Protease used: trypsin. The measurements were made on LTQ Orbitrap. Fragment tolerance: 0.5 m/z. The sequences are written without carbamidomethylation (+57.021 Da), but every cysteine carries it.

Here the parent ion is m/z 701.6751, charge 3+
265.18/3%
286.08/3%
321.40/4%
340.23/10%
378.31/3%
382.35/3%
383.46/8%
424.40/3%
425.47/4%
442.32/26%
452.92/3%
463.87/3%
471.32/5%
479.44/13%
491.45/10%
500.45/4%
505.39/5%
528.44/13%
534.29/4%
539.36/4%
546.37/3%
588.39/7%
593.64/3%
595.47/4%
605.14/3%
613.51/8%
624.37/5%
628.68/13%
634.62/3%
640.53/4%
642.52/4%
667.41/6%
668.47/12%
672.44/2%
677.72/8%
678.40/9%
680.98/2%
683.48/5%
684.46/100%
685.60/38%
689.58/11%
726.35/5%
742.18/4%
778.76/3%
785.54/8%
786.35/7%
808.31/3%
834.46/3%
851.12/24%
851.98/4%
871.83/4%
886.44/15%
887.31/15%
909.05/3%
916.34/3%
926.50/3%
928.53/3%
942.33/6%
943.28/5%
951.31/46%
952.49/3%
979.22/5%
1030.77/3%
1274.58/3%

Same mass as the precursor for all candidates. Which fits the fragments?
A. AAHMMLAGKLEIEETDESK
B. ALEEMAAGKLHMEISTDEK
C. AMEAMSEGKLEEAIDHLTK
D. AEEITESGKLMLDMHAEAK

C
Looking at matched b and y ions, we get 3 for A, 2 for B, 16 for C and 5 for D.

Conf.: confident, 99%
Interpreted peaks: 528.44 y9²⁺, 534.29 b5, 628.68 y17-H2O³⁺ or y17-NH3³⁺, 668.47 y12-H2O²⁺, 677.72 y12²⁺, 678.40 y18³⁺, 689.58 b13²⁺, 726.35 y6, 742.18 y13²⁺, 785.54 y14²⁺, 851.12 y15²⁺, 886.44 y16²⁺, 926.50 y8, 928.53 b17²⁺, 951.31 y17²⁺